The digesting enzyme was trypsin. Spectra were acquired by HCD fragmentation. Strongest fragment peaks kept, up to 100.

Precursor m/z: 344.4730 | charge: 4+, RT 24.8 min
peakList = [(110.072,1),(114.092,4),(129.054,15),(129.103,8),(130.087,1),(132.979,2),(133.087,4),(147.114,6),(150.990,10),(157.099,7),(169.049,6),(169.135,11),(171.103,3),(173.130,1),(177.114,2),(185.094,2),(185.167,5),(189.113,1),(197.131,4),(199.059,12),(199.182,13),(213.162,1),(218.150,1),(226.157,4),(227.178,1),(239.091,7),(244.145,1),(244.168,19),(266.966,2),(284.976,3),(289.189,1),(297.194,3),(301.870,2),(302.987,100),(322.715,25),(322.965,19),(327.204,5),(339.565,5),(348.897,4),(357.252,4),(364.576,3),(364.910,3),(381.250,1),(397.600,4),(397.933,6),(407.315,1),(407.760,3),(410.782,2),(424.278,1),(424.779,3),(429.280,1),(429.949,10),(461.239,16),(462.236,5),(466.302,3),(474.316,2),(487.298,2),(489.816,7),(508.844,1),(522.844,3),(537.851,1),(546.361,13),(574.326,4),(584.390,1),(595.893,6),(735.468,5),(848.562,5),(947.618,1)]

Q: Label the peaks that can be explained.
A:
- 110.072: imm. H
- 129.103: y1-H2O
- 130.087: y1-NH3
- 147.114: y1
- 157.099: a2
- 185.094: b2
- 226.157: y2-H2O
- 244.168: y2
- 297.194: y5++
- 322.715: y11++++
- 322.965: y11++++ M+1
- 357.252: y3
- 364.576: y9+++
- 364.910: y9+++ M+1
- 397.600: y10+++
- 397.933: y10+++ M+1
- 429.949: y11+++
- 489.816: y8++
- 537.851: y9-NH3++
- 546.361: y9++
- 595.893: y10++

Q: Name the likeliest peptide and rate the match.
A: SPVITRKHVLPK
Match probability: 0.99
Other possibilities: none